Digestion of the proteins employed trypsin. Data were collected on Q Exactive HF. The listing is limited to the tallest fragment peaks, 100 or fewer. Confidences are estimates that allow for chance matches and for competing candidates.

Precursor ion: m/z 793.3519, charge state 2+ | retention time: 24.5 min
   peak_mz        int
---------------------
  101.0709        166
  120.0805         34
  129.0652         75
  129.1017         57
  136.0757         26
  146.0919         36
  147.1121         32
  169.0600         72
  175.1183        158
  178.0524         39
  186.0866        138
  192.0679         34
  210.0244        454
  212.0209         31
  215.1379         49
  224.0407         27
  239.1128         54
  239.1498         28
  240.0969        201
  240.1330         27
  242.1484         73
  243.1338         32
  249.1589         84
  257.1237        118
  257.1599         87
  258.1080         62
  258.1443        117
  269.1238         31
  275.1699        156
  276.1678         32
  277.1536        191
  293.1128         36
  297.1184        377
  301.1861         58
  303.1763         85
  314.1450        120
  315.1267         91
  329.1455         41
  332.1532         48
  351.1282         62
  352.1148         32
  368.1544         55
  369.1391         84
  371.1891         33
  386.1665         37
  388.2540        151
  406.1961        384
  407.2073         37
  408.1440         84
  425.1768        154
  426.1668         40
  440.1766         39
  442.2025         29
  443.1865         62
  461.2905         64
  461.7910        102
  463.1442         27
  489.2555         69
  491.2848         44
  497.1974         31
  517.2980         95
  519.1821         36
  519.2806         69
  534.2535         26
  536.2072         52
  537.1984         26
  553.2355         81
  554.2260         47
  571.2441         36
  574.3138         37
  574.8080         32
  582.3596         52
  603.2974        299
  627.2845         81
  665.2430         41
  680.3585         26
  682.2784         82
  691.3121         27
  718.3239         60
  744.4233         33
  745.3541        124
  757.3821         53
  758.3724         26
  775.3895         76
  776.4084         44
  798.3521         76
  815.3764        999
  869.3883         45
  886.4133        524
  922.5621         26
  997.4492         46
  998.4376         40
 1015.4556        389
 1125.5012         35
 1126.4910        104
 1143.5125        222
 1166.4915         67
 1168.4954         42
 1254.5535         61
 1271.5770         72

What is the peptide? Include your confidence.
EGQQQEAPDNWQR (very strong)

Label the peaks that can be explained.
[(175.1183, "y1"), (303.1763, "y2"), (489.2555, "y3"), (603.2974, "y4"), (718.3239, "y5"), (815.3764, "y6"), (886.4133, "y7"), (1015.4556, "y8"), (1143.5125, "y9"), (1271.5770, "y10"), (315.1267, "b3"), (443.1865, "b4"), (571.2441, "b5"), (798.3521, "y6-NH3"), (869.3883, "y7-NH3"), (997.4492, "y8-H2O"), (998.4376, "y8-NH3"), (1125.5012, "y9-H2O"), (1126.4910, "y9-NH3"), (1254.5535, "y10-NH3"), (627.2845, "y10-H2O++"), (691.3121, "y11-H2O++"), (169.0600, "b2-H2O"), (297.1184, "b3-H2O"), (425.1768, "b4-H2O"), (553.2355, "b5-H2O"), (682.2784, "b6-H2O"), (186.0866, "int(GQ)"), (240.0969, "int(QE-H2O)"), (257.1237, "int(QQ)"), (258.1080, "int(QE)"), (314.1450, "int(GQQ)"), (329.1455, "int(QEA)"), (368.1544, "int(QQE-H2O)"), (386.1665, "int(QQE)"), (442.2025, "int(GQQQ)"), (101.0709, "imm Q")]

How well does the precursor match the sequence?
Theory gives m/z 793.3531; the error is then -1.5 ppm.

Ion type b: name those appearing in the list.
b3, b4 and b5.